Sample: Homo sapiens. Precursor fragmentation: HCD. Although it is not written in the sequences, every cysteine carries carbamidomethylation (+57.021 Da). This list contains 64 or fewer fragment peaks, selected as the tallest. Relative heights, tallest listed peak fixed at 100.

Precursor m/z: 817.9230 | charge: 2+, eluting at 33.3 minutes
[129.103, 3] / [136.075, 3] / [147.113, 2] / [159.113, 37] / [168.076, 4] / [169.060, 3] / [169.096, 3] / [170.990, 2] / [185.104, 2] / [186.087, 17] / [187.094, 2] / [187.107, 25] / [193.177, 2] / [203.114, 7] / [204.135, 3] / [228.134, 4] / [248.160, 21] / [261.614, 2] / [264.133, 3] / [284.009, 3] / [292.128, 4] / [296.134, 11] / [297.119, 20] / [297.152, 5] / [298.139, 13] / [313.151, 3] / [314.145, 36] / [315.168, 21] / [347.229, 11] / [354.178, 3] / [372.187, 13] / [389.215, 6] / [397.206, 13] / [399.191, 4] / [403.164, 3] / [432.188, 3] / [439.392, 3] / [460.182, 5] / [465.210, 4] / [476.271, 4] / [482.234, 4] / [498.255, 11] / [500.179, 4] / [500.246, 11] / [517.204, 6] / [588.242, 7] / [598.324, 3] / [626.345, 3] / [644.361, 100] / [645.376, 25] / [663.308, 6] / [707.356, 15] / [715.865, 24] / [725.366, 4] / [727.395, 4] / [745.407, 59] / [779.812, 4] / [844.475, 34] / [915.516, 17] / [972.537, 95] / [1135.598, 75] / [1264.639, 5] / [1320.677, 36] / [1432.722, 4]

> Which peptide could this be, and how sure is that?
#1 SVQGQYGAVTPAEVTK (0.99)

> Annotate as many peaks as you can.
mz,ion
147.113,y_1
248.160,y_2
347.229,y_3
476.271,y_4
644.361,y_6
745.407,y_7
844.475,y_8
915.516,y_9
972.537,y_10
1135.598,y_11
1320.677,y_13
187.107,b_2
315.168,b_3
372.187,b_4
500.246,b_5
663.308,b_6
129.103,y_1-H2O
626.345,y_6-H2O
727.395,y_7-H2O
715.865,y_14-H2O++
169.096,b_2-H2O
297.152,b_3-H2O
298.139,b_3-NH3
354.178,b_4-H2O
482.234,b_5-H2O
159.113,a_2
186.087,int QG
228.134,int VQ
264.133,int QY-CO
292.128,int QY
314.145,int QGQ
397.206,int PAEV
498.255,int PAEVT
136.075,imm. Y

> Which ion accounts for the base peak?
mz=644.361; ion=y_6; description=the last 6 residues (PAEVTK), charge 1+

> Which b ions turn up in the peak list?
b2, b3, b4, b5 and b6.